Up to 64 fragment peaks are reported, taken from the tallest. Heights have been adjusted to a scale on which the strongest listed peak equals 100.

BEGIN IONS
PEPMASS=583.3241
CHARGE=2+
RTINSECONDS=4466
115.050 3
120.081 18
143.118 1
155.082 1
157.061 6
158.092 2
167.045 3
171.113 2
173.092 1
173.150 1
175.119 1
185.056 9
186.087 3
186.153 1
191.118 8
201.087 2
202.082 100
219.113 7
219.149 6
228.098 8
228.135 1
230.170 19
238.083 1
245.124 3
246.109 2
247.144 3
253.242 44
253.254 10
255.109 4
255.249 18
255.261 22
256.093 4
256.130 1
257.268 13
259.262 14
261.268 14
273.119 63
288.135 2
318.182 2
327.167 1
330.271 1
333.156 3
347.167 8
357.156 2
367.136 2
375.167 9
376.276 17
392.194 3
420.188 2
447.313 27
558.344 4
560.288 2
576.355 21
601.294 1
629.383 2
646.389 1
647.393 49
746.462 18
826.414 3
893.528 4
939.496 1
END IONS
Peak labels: 120.081 is F immonium | 143.118 is internal-VA-CO | 158.092 is internal-NA-CO | 171.113 is internal-VA | 173.092 is internal-AE-CO | 185.056 is b2-NH3 | 186.087 is internal-NA | 191.118 is internal-AF-CO | 201.087 is internal-AE | 202.082 is b2 | 219.113 is internal-AF | 219.149 is internal-FV-CO | 230.170 is tag ion | 245.124 is a3 | 247.144 is internal-FV | 255.109 is b3-H2O | 256.093 is b3-NH3 | 273.119 is b3 | 318.182 is internal-AFV | 333.156 is internal-NAF | 376.276 is y1 | 392.194 is a4 | 420.188 is b4 | 447.313 is y2 | 558.344 is y3-H2O | 576.355 is y3 | 629.383 is y4-H2O | 647.393 is y4 | 746.462 is y5 | 893.528 is y6
First choice: SNAFVAEAK(+229.16), 99%
PTMs: a TMT 6/10/11-plex tag on K9
Molecular formula: C49[13C]4H85N12[15N]O16
Calculated mass: 1164.6342 Da
Error: -0.5 ppm
From protein: Malate dehydrogenase (MGAL_10B042068, A0A8B6C2Y2)
Position in protein: 181-189
Protein's organism: Mytilus galloprovincialis
Residues whose order the peaks leave open: S1-N2

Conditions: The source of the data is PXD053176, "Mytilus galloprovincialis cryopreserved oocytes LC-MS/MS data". This sample is of Mytilus galloprovincialis origin. Sample details: material: oocytes; multiplexed conditions: seawater control, DMSO 1.5 M, ethylene glycol 1.5 M, each cryoprotectant with flash freezing or monitored slow freezing; fraction: 2. The peptides come from proteins digested with trypsin. Acquisition was done on LTQ Orbitrap Elite.